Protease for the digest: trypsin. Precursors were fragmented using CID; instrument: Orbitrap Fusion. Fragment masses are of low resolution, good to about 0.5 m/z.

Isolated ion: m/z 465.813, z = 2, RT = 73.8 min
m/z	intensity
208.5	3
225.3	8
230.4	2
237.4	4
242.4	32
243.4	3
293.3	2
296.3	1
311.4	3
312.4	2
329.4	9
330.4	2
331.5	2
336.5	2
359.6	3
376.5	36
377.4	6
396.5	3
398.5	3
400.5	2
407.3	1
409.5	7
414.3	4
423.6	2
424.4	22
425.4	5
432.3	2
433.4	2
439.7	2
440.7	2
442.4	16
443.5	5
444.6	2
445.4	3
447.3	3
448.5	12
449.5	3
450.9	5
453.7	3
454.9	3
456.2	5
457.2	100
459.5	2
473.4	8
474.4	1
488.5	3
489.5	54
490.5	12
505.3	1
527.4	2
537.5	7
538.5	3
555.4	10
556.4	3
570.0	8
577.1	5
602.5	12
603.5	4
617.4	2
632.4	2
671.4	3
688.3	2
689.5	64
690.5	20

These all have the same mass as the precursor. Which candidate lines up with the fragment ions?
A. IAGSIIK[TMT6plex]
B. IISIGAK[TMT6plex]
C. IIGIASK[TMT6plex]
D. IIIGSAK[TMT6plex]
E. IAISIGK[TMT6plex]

A = IAGSIIK[TMT6plex].

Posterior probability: 95%
Ions assigned: 242.4 is b3+; 311.4 is b4-H2O+; 329.4 is b4+; 376.5 is y1+; 377.4 is y1+ iso1; 424.4 is b5-H2O+; 425.4 is b5-H2O+ iso1; 442.4 is b5+; 443.5 is b5+ iso1; 457.2 is parent-H2O++; 489.5 is y2+; 490.5 is y2+ iso1; 537.5 is b6-H2O+; 538.5 is b6-H2O+ iso1; 555.4 is b6+; 556.4 is b6+ iso1; 602.5 is y3+; 603.5 is y3+ iso1; 689.5 is y4+; 690.5 is y4+ iso1